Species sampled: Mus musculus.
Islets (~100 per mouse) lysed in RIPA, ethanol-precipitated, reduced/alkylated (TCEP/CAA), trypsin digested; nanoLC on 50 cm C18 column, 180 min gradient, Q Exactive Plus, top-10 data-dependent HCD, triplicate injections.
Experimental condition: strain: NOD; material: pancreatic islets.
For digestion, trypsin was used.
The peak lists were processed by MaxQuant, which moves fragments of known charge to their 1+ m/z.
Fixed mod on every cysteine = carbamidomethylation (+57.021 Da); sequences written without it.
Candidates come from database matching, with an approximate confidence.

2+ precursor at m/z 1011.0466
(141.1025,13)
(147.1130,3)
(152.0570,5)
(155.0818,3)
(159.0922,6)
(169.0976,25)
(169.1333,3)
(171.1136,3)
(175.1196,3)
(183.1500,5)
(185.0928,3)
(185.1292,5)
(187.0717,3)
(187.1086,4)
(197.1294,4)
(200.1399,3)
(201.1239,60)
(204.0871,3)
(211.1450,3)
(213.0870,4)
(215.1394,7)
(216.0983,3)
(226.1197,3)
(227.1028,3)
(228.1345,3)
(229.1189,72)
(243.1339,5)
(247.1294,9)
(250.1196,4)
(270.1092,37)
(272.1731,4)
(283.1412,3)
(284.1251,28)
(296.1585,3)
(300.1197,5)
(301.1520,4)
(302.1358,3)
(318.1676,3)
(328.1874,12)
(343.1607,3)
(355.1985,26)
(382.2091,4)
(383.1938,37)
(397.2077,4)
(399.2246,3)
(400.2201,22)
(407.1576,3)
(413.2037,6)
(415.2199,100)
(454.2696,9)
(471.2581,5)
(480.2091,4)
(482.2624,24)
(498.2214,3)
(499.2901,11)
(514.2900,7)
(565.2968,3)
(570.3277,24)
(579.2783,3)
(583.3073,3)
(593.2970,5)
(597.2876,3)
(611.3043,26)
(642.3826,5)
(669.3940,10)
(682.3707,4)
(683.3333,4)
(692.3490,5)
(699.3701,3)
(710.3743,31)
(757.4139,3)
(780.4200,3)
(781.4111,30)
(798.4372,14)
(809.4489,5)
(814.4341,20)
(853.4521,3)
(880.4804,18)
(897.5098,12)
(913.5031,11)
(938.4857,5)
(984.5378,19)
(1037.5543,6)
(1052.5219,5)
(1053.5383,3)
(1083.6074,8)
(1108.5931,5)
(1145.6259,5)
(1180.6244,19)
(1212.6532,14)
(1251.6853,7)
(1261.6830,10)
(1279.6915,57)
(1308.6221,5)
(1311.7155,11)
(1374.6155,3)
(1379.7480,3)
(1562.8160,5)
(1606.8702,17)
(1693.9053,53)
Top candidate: DIVPGDIVEVAVGDKVPADL 0.60; DIVPGDIVEVAVGDKVPADI 0.35
Ion assignments (top candidate):
141.1025	int. PA-CO
155.0818	int. PG
169.0976	int. PA
169.1333	int. VP-CO
171.1136	int. VA
187.0717	int. AD
197.1294	int. VP
201.1239	a2
228.1345	int. AVG
229.1189	b2
247.1294	y2
270.1092	int. PGD
284.1251	int. PAD
301.1520	int. GDK
318.1676	y3
328.1874	b3
343.1607	int. AVGD
383.1938	int. PGDI
397.2077	y4-H2O
399.2246	int. VEVA
400.2201	int. VGDK
415.2199	y4
454.2696	a5
482.2624	b5
514.2900	y5
579.2783	b6-H2O
597.2876	b6
611.3043	int. PGDIVE
642.3826	y6
710.3743	b7
757.4139	y7
809.4489	b8
814.4341	y8
913.5031	y9
938.4857	b9
984.5378	y10
1037.5543	b10
1083.6074	y11
1108.5931	b11
1212.6532	y12
1311.7155	y13
1606.8702	b16
1693.9053	y17